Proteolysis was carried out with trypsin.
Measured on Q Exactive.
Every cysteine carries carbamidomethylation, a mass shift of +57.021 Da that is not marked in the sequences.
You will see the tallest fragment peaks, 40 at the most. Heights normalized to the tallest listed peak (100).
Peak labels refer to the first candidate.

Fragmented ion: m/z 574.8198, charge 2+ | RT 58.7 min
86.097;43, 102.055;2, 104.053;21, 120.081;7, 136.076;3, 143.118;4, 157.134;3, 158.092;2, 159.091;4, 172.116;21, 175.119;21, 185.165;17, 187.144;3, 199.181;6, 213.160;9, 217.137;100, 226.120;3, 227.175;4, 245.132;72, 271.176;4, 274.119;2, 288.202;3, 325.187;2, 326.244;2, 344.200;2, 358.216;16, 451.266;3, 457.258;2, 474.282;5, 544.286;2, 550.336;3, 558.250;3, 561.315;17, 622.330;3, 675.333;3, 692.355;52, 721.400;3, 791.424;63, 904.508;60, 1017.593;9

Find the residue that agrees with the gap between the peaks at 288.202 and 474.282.
Gap of 186.080 observed, consistent with residue mass 186.079 for tryptophan (W).

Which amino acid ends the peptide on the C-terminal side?
R, arginine.

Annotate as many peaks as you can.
{"86.097": "immonium L/I", "104.053": "immonium M", "158.092": "y(1)-NH3", "159.091": "immonium W", "175.119": "y(1)", "185.165": "internal IV-CO", "199.181": "internal LI-CO", "213.160": "internal IV", "217.137": "a(2)", "227.175": "internal LI", "245.132": "b(2)", "271.176": "y(2)-NH3", "274.119": "internal SW", "288.202": "y(2)", "326.244": "internal LIV", "344.200": "internal IVM", "358.216": "b(3)", "457.258": "y(3)-NH3", "474.282": "y(3)", "544.286": "y(4)-NH3", "561.315": "y(4)", "675.333": "y(5)-NH3", "692.355": "y(5)", "791.424": "y(6)", "904.508": "y(7)", "1017.593": "y(8)"}

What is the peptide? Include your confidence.
MLIVMSWLR - 0.99

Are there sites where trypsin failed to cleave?
Zero.

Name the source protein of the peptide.
Phenylalanine--tRNA ligase beta subunit (pheT, Q0RFA4), residues 27 to 35.

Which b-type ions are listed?
b2 and b3.